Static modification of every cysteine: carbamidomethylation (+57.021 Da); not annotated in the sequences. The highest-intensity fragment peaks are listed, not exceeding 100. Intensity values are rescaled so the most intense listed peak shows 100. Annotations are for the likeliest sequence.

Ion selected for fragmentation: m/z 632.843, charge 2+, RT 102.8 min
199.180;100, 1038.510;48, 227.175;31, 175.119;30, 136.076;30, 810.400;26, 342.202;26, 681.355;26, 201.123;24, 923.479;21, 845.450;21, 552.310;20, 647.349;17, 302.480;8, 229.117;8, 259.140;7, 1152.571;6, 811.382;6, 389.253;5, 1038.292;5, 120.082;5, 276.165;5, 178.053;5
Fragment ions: 175.12 y1, 276.17 y2, 389.25 y3, 552.31 y4, 681.36 y5, 810.40 y6, 923.48 y7, 1038.51 y8, 227.18 b2, 342.20 b3, 259.14 y2-NH3, 199.18 a2, 201.12 LD-CO internal, 229.12 LD internal, 136.08 Imm-Y
Rank 1: LLDLEEYLTR
Reliability: near certain, 99%
Lower-ranked matches: -
Modified residues: none; Intensity explained: 85%; Bonds covered: 8 of 9; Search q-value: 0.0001; Protein: Sugar ABC transporter ATP-binding protein (NS220_08575, A0A147EXC6); Measured neutral mass: 1263.671 Da

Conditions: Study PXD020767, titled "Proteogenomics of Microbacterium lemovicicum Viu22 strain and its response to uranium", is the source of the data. organism=Microbacterium sp. LEw-1055. Sample conditions: strain: Viu22. enzyme=trypsin. MS used: Q Exactive HF.